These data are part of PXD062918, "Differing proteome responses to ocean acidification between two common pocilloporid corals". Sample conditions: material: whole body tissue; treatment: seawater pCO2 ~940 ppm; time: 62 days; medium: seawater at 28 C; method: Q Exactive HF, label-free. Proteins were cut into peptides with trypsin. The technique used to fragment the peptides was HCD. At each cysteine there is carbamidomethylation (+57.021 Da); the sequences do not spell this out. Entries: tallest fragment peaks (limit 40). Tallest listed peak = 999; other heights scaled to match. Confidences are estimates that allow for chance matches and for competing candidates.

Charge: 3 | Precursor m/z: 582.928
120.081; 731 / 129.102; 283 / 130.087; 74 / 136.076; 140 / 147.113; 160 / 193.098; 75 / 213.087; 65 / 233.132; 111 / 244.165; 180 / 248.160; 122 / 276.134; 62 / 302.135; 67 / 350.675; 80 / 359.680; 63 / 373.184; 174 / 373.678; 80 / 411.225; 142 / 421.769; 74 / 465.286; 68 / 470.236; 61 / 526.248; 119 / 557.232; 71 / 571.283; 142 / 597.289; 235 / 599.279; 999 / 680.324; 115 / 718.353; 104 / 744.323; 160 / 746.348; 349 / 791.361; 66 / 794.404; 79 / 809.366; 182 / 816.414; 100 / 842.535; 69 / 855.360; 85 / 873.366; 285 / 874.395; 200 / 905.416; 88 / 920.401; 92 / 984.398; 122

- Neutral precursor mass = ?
  The value is 1745.762 Da, the product of (m/z − 1.00728) and 3.

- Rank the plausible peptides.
    SREPEFQEM[Oxidation]ADYTK: very high, 99%

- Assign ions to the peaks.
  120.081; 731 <immonium F> / 129.102; 283 <y1-H2O> / 130.087; 74 <y1-NH3> / 136.076; 140 <immonium Y> / 147.113; 160 <y1> / 193.098; 75 <unassigned> / 213.087; 65 <unassigned> / 233.132; 111 <unassigned> / 244.165; 180 <unassigned> / 248.160; 122 <y2> / 276.134; 62 <internal FQ> / 302.135; 67 <unassigned> / 350.675; 80 <unassigned> / 359.680; 63 <unassigned> / 373.184; 174 <b3> / 373.678; 80 <b6(2+)> / 411.225; 142 <y3> / 421.769; 74 <unassigned> / 465.286; 68 <unassigned> / 470.236; 61 <b4> / 526.248; 119 <y4> / 557.232; 71 <unassigned> / 571.283; 142 <a5> / 597.289; 235 <y5> / 599.279; 999 <b5> / 680.324; 115 <y6-CH4SO> / 718.353; 104 <a6> / 744.323; 160 <y6> / 746.348; 349 <b6> / 791.361; 66 <unassigned> / 794.404; 79 <unassigned> / 809.366; 182 <y7-CH4SO> / 816.414; 100 <unassigned> / 842.535; 69 <unassigned> / 855.360; 85 <y7-H2O> / 873.366; 285 <y7> / 874.395; 200 <unassigned> / 905.416; 88 <unassigned> / 920.401; 92 <unassigned> / 984.398; 122 <y8-NH3>

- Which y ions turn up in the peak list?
  y1, y2, y3, y4, y5, y6 and y7.